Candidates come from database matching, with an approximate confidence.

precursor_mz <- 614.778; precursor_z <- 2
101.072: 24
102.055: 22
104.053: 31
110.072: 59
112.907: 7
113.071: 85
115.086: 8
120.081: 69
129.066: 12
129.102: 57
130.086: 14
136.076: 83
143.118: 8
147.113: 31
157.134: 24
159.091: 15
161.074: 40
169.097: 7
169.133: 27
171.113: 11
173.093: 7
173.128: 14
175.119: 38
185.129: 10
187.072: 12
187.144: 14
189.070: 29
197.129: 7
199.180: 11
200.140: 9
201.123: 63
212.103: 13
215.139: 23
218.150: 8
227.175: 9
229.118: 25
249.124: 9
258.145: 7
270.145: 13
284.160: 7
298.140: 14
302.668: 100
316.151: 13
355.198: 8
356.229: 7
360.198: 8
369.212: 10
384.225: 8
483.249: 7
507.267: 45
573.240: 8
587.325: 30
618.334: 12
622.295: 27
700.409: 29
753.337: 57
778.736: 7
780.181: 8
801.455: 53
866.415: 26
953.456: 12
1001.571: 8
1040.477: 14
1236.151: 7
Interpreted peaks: 120.081 immonium F, 753.337 y6, 507.267 y4, 161.074 a2, 175.119 y1, 104.053 immonium M, 189.070 b2, 622.295 y5, 866.415 y7, 1040.477 y9, 953.456 y8, 360.198 y3
Best hit: GMSSLMDFANR
Reliability: firm
Alternative assignments: nothing close
Elemental formula: C50H81N15O17S2
Share of listed intensity explained: 27%
Bond coverage: 8 of 10
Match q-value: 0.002
Precursor neutral mass: 1227.541 Da

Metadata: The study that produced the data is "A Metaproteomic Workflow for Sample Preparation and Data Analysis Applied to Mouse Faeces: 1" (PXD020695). Sample details: organism: mouse gut metagenome; material: faeces. The digest was prepared with trypsin. The mass spectrometer used was Q Exactive HF, with HCD as the fragmentation method.